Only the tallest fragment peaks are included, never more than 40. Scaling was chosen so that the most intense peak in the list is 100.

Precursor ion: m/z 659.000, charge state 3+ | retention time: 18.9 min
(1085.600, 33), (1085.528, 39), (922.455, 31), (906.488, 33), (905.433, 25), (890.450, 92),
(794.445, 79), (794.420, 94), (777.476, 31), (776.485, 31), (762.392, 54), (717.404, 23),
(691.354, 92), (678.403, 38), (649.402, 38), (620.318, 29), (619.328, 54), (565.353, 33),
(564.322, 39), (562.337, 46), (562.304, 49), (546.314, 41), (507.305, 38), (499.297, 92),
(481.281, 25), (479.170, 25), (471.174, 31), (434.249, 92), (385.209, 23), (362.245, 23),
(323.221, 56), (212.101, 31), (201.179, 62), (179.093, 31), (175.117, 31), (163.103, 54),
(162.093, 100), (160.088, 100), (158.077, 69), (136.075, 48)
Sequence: [iTRAQ8plex]-EQEAQYQASHPNLR - 99%
Explained intensity: 40%
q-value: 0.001
Source protein: Synaptosomal-associated protein 29 (SNAP29, A0ABI8ADG3)
Protein positions: 155-168
Protein's organism: Felis catus
Measured neutral mass: 1973.978 Da
Order not shown by the fragments: Y6-Q7, A8-H10, P11-L13
Annotated peaks: 794.420 -> y7, 434.249 -> b1, 499.297 -> y4, 691.354 -> b3, 890.450 -> b5, 619.328 -> y5-NH3, 762.392 -> b4, 562.304 -> b2, 136.075 -> Imm-Y, 1085.528 -> y9, 175.117 -> y1, 481.281 -> y4-H2O, 385.209 -> y3-NH3

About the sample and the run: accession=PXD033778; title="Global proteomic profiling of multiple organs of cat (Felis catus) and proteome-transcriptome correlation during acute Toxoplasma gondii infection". The sample analysed here came from Felis catus. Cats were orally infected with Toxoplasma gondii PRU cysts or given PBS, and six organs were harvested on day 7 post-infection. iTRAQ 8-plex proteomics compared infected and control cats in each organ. The digestion used trypsin. MS instrument: TripleTOF 5600.